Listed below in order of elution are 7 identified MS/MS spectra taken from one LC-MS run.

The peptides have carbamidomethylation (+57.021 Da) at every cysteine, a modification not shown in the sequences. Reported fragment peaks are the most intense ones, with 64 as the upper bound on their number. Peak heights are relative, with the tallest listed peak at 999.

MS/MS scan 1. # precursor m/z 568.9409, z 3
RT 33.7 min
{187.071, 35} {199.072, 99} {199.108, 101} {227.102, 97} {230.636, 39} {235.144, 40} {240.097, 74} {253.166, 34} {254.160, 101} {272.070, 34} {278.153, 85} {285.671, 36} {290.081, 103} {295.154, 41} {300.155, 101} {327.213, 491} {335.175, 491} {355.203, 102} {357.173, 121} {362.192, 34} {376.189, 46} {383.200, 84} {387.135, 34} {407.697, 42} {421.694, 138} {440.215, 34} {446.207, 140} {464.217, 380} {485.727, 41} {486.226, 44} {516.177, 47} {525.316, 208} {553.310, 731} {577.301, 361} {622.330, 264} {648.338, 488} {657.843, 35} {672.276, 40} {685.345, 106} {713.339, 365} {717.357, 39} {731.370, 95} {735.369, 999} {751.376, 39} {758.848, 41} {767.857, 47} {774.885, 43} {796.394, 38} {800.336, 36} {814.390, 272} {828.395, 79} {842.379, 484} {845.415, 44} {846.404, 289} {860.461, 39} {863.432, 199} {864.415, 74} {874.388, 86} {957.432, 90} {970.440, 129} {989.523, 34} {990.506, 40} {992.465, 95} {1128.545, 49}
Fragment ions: 278.153 -> y_2 +MK, 335.175 -> y_3 +G, 464.217 -> y_4 +E, 577.301 -> y_5 +L, 648.338 -> y_6 +A, 735.369 -> y_7 +S, 863.432 -> y_8 +Q, 992.465 -> y_9 +E, 767.857 -> y_13++, 327.213 -> b_3 +GLR, 553.310 -> b_5 +PE, 713.339 -> b_6 +C, 357.173 -> b_6++, 842.379 -> b_7 +E, 421.694 -> b_7++, 970.440 -> b_8 +Q, 485.727 -> b_8++, 446.207 -> y_4-H2O, 717.357 -> y_7-H2O, 845.415 -> y_8-H2O, 846.404 -> y_8-NH3, 758.848 -> y_13-H2O++, 525.316 -> a_5, 685.345 -> a_6, 814.390 -> a_7, 187.071 -> internal EG, 199.108 -> internal PE-CO, 227.102 -> internal PE, 254.160 -> internal RP, 272.070 -> internal EC-H2O, 290.081 -> internal EC, 300.155 -> internal LEG, 387.135 -> internal PEC, 516.177 -> internal PECE, 486.226 -> b_8++ iso1
Candidates, best first:
1. GLRPECEQSALEGMK (confidence 99%)
Chemical formula: C69H117N21O25S2; Source protein: Proline-, glutamic acid- and leucine-rich protein 1 (PELP1, Q8IZL8); Species: Homo sapiens

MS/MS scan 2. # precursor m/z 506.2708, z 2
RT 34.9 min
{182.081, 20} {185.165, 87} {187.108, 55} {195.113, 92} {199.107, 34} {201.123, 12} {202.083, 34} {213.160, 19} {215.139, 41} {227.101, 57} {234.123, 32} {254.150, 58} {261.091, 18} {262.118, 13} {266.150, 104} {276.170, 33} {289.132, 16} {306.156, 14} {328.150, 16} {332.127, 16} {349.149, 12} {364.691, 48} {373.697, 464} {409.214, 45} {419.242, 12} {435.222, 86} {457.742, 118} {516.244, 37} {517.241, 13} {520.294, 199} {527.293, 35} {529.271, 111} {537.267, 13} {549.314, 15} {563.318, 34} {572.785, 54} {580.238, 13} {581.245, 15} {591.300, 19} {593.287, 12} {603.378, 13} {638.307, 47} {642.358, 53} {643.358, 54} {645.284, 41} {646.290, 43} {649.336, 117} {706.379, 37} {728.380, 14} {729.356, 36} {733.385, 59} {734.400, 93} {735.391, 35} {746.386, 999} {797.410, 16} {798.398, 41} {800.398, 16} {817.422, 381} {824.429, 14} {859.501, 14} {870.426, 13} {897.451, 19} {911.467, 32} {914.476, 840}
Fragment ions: 306.156 -> y_2 +MR, 419.242 -> y_3 +L, 520.294 -> y_4 +T, 649.336 -> y_5 +E, 746.386 -> y_6 +P, 373.697 -> y_6++, 817.422 -> y_7 +A, 409.214 -> y_7++, 914.476 -> y_8 +P, 457.742 -> y_8++, 195.113 -> b_2 +PP, 266.150 -> b_3 +A, 593.287 -> b_6 +PET, 706.379 -> b_7 +L, 289.132 -> y_2-NH3, 728.380 -> y_6-H2O, 729.356 -> y_6-NH3, 364.691 -> y_6-H2O++, 800.398 -> y_7-NH3, 897.451 -> y_8-NH3, 199.107 -> internal PE-CO, 215.139 -> internal TL, 227.101 -> internal PE, 328.150 -> internal PET
Candidates, best first:
1. PPAPETLMR (confidence 99%)
Chemical formula: C44H74N12O13S; Source protein: ATP-dependent RNA helicase DHX15 (DHX15, O43143); Species: Homo sapiens

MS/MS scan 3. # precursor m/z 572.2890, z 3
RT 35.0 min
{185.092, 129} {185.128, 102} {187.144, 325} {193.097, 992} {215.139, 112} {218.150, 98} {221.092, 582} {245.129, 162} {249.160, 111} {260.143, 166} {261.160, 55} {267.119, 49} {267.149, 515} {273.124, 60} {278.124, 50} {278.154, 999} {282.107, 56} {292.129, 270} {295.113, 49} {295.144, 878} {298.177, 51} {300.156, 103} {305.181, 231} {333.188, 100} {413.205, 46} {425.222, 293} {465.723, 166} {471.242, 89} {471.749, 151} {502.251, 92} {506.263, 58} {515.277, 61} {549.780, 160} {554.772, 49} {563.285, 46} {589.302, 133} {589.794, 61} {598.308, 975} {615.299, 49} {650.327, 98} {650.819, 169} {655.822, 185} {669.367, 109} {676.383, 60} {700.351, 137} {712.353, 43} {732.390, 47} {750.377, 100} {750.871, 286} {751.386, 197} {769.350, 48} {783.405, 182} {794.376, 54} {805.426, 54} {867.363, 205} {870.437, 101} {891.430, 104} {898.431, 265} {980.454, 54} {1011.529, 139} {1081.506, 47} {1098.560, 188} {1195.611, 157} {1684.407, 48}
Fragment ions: 218.150 -> y_2 +AK, 305.181 -> y_3 +S, 669.367 -> y_6 +HQV, 783.405 -> y_7 +N, 898.431 -> y_8 +D, 1011.529 -> y_9 +L, 506.263 -> y_9++, 1098.560 -> y_10 +S, 549.780 -> y_10++, 1195.611 -> y_11 +P, 598.308 -> y_11++, 655.822 -> y_12++ +D, 712.353 -> y_13++ +L, 221.092 -> b_2 +GY, 292.129 -> b_3 +A, 515.277 -> y_5-NH3, 589.302 -> y_11-H2O++, 589.794 -> y_11-NH3++, 193.097 -> a_2, 185.092 -> internal PS, 185.128 -> internal AL, 298.177 -> internal PSL, 300.156 -> internal ALD, 413.205 -> internal LDPS
Candidates, best first:
1. GYALDPSLDNHQVSAK (confidence 99%)
Chemical formula: C74H115N21O26; Source protein: Pre-mRNA-processing factor 17 (CDC40, O60508); Species: Homo sapiens

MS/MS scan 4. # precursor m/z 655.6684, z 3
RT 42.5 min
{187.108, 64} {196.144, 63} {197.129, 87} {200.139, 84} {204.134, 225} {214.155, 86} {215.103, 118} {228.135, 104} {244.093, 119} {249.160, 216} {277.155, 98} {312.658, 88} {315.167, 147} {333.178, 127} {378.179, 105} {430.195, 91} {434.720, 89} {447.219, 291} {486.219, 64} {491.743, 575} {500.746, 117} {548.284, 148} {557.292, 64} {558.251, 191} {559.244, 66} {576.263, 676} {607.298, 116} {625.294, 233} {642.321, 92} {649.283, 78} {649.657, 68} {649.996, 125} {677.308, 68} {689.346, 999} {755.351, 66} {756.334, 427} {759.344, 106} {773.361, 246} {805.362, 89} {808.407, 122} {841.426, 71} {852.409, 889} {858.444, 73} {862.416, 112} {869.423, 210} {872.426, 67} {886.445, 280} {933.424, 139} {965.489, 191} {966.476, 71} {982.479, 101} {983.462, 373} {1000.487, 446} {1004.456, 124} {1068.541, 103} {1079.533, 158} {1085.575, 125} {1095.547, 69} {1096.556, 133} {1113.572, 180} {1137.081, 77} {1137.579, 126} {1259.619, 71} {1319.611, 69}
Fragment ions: 204.134 -> y_2 +GK, 333.178 -> y_3 +E, 447.219 -> y_4 +N, 576.263 -> y_5 +E, 689.346 -> y_6 +I, 852.409 -> y_7 +Y, 965.489 -> y_8 +L, 1079.533 -> y_9 +N, 862.416 -> y_14++, 642.321 -> b_5, 773.361 -> b_6 +M, 886.445 -> b_7 +L, 1000.487 -> b_8 +N, 500.746 -> b_8++, 1113.572 -> b_9 +L, 557.292 -> b_9++, 187.108 -> y_2-NH3, 315.167 -> y_3-H2O, 430.195 -> y_4-NH3, 558.251 -> y_5-H2O, 625.294 -> b_5-NH3, 312.658 -> b_5-H2O++, 755.351 -> b_6-H2O, 756.334 -> b_6-NH3, 378.179 -> b_6-H2O++, 869.423 -> b_7-NH3, 434.720 -> b_7-H2O++, 982.479 -> b_8-H2O, 983.462 -> b_8-NH3, 491.743 -> b_8-H2O++, 548.284 -> b_9-H2O++, 1259.619 -> b_10-NH3, 872.426 -> b_14-H2O++, 214.155 -> a_2, 1085.575 -> a_9, 649.657 -> prec-H2O+++, 200.139 -> internal LN-CO, 228.135 -> internal LN, 244.093 -> internal EN, 249.160 -> internal LY-CO, 277.155 -> internal LY, 486.219 -> internal IENE, 649.996 -> prec-H2O+++ iso1
Candidates, best first:
1. QIDREMLNLYIENEGK (confidence 90%)
Chemical formula: C84H137N23O29S; Source protein: Heat shock 70 kDa protein 4 (HSPA4, P34932); Species: Homo sapiens

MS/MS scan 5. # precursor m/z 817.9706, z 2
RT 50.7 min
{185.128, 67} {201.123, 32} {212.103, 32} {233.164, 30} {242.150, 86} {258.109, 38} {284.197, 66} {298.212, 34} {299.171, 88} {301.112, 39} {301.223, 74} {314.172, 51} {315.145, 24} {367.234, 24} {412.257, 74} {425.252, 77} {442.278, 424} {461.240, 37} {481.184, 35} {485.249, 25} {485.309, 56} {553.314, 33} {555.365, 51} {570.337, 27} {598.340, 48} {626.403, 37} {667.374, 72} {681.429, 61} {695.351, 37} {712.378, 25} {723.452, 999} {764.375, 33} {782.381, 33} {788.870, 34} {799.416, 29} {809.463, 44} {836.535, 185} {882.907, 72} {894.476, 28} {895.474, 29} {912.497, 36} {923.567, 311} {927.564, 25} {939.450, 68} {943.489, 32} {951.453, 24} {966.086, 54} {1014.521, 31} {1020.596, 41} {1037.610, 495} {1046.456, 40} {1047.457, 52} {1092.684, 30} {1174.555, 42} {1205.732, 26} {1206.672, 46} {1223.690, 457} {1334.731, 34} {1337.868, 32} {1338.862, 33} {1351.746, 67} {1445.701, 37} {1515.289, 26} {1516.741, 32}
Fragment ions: 442.278 -> y_4, 555.365 -> y_5 +L, 626.403 -> y_6 +A, 723.452 -> y_7 +P, 836.535 -> y_8 +L, 923.567 -> y_9 +S, 1037.610 -> y_10 +N, 1223.690 -> y_11 +W, 1351.746 -> y_12 +Q, 284.197 -> b_3 +LGL, 412.257 -> b_4 +Q, 598.340 -> b_5 +W, 712.378 -> b_6 +N, 799.416 -> b_7 +S, 912.497 -> b_8 +L, 425.252 -> y_4-NH3, 1206.672 -> y_11-NH3, 1334.731 -> y_12-NH3, 667.374 -> y_12-H2O++, 695.351 -> b_6-NH3, 782.381 -> b_7-NH3, 894.476 -> b_8-H2O, 895.474 -> b_8-NH3, 570.337 -> a_5, 809.463 -> prec-NH3++, 185.128 -> internal AL, 201.123 -> internal SL, 242.150 -> internal LQ, 299.171 -> internal GLQ, 315.145 -> internal QW, 485.249 -> internal GLQW
Candidates, best first:
1. LGLQWNSLPALPGIR (confidence 99%)
Chemical formula: C76H123N21O19

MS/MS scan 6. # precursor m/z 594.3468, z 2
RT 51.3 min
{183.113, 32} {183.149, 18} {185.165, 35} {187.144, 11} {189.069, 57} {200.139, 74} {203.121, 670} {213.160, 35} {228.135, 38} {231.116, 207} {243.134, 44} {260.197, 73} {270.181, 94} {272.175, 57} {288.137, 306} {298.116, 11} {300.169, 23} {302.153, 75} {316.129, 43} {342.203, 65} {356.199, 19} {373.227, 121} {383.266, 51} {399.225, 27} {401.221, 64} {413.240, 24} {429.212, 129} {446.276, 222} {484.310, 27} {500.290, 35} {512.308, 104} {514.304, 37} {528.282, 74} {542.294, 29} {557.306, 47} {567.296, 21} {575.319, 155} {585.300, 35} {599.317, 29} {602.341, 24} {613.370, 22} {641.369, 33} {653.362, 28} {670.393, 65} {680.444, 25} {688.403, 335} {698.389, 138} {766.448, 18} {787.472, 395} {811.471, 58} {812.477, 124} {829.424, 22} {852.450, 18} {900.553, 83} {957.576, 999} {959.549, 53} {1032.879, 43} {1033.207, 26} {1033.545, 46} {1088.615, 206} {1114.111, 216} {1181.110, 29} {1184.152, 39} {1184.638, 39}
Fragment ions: 260.197 -> y_2 +IK, 446.276 -> y_3 +W, 575.319 -> y_4 +E, 688.403 -> y_5 +L, 787.472 -> y_6 +V, 900.553 -> y_7 +L, 957.576 -> y_8 +G, 1088.615 -> y_9 +M, 231.116 -> b_2 +VM, 288.137 -> b_3 +G, 401.221 -> b_4 +L, 500.290 -> b_5 +V, 613.370 -> b_6 +L, 557.306 -> y_4-H2O, 670.393 -> y_5-H2O, 203.121 -> a_2, 373.227 -> a_4, 185.165 -> internal LV-CO, 189.069 -> internal MG, 213.160 -> internal LV, 243.134 -> internal LE, 270.181 -> internal GLV, 272.175 -> internal WI-CO, 298.116 -> internal EW-H2O, 300.169 -> internal WI, 302.153 -> internal MGL, 316.129 -> internal EW, 342.203 -> internal VLE, 383.266 -> internal GLVL, 429.212 -> internal LEW, 528.282 -> internal VLEW, 542.294 -> internal LEWI
Candidates, best first:
1. VMGLVLEWIK (confidence 99%)
Chemical formula: C57H94N12O13S; Source protein: Phosphoserine aminotransferase (PSAT1, Q9Y617); Species: Homo sapiens

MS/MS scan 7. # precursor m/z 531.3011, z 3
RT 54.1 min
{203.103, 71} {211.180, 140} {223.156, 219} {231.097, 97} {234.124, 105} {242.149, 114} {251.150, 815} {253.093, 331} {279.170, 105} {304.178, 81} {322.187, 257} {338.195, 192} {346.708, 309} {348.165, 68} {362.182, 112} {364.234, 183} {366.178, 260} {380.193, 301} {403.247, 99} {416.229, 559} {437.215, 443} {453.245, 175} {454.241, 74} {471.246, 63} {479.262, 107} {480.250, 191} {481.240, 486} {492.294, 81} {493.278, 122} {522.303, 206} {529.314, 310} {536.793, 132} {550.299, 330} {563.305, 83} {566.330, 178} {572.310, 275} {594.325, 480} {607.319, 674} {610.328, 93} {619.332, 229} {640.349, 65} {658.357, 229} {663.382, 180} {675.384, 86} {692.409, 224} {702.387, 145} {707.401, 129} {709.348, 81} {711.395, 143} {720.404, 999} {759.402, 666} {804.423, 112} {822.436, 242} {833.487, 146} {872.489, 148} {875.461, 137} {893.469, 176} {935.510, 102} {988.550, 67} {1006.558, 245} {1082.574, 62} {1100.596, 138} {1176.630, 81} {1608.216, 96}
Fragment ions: 279.170 -> y_2 +LF, 416.229 -> y_3 +H, 529.314 -> y_4 +I, 658.357 -> y_5 +E, 759.402 -> y_6 +T, 872.489 -> y_7 +L, 1100.596 -> y_9 +DI, 619.332 -> y_10++ +H, 711.395 -> y_12++ +AL, 242.149 -> b_3 +GLA, 492.294 -> b_5 +LH, 607.319 -> b_6 +D, 720.404 -> b_7 +I, 833.487 -> b_8 +L, 640.349 -> y_5-H2O, 610.328 -> y_10-H2O++, 702.387 -> b_7-H2O, 692.409 -> a_7, 322.187 -> internal ALH, 362.182 -> internal EIH-H2O, 364.234 -> internal IHL, 366.178 -> internal LHD, 380.193 -> internal EIH, 437.215 -> internal ALHD, 479.262 -> internal LHDI, 481.240 -> internal TEIH, 493.278 -> internal EIHL
Candidates, best first:
1. GLALHDILTEIHLF (confidence 99%)
Chemical formula: C75H118N18O20; Source protein: Replication factor C subunit 5 (RFC5, P40937); Species: Homo sapiens

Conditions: The sample analysed here came from Homo sapiens. Acquired with HCD fragmentation.